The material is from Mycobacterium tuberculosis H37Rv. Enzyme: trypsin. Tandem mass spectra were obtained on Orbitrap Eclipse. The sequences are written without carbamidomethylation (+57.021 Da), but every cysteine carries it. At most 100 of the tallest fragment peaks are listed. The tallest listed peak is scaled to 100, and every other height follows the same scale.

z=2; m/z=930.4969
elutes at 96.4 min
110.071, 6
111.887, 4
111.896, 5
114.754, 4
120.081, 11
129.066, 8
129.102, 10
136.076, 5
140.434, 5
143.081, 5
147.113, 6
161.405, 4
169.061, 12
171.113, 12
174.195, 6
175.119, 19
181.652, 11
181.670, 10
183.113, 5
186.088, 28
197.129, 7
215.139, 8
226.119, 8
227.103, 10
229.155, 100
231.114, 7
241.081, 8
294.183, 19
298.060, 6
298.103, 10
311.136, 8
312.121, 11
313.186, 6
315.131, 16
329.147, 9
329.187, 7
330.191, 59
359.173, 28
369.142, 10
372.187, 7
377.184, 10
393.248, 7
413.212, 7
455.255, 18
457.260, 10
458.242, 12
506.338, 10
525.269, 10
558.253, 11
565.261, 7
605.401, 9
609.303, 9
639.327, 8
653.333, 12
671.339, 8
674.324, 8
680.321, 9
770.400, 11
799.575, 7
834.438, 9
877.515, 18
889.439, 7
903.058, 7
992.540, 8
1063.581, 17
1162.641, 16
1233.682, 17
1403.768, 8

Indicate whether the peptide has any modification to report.
Modifications to report: none.

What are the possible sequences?
GQEAAGIAVADGSQVLVFK 0.99

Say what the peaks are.
* 147.113 = y1
* 294.183 = y2
* 393.248 = y3
* 506.338 = y4
* 605.401 = y5
* 877.515 = y8
* 992.540 = y9
* 1063.581 = y10
* 1162.641 = y11
* 1233.682 = y12
* 1403.768 = y14
* 186.088 = b2
* 315.131 = b3
* 129.102 = y1-H2O
* 169.061 = b2-NH3
* 298.103 = b3-NH3
* 369.142 = b4-NH3
* 609.303 = b7-H2O
* 311.136 = internal QEA-H2O
* 313.186 = internal AAGI
* 329.147 = internal QEA
* 372.187 = internal GSQV
* 120.081 = imm F